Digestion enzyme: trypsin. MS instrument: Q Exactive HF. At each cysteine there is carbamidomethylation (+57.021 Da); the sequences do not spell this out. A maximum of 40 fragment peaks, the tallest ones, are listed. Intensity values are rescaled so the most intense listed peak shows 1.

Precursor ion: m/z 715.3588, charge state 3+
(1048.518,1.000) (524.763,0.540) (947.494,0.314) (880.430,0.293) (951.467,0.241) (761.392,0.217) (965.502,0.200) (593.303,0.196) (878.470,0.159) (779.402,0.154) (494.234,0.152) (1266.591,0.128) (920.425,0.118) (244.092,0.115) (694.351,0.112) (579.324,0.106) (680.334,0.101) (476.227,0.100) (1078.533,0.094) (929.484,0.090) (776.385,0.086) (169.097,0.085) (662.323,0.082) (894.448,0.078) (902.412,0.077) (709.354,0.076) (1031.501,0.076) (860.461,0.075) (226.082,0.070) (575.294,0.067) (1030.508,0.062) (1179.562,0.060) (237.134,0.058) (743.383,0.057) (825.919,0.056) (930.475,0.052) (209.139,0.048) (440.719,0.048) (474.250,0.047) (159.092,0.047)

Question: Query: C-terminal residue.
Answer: The residue is lysine (K).

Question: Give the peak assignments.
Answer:
159.092,W immonium
169.097,int PA
209.139,int HV-28
226.082,b2-18
237.134,int HV
244.092,b2
440.719,y6^2
474.250,b9-18^2
476.227,b4-18
494.234,b4
524.763,y8^2
575.294,b5-18
579.324,y4
593.303,b5
662.323,b6-18
680.334,b6
694.351,y5
709.354,precursor-18^3
761.392,b7-18
776.385,y13^2
779.402,b7
825.919,y14^2
860.461,b8-18
878.470,b8
880.430,y6
894.448,y15^2
947.494,b9-18
951.467,y7
965.502,b9
1030.508,y8-18
1031.501,y8-17
1048.518,y8
1078.533,b10-18
1179.562,y9
1266.591,y10

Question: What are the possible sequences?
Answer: ENIHVSVVSMPAWDRFEK (high)

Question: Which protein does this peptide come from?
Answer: Transketolase (BATR1942_06975, A0ABM5LWU4), residues 576 to 593.

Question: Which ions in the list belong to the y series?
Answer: y4, y5, y6, y7, y8, y9, y10, y13, y14 and y15.

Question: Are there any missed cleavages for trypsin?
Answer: Yes: after R15 (1 in all).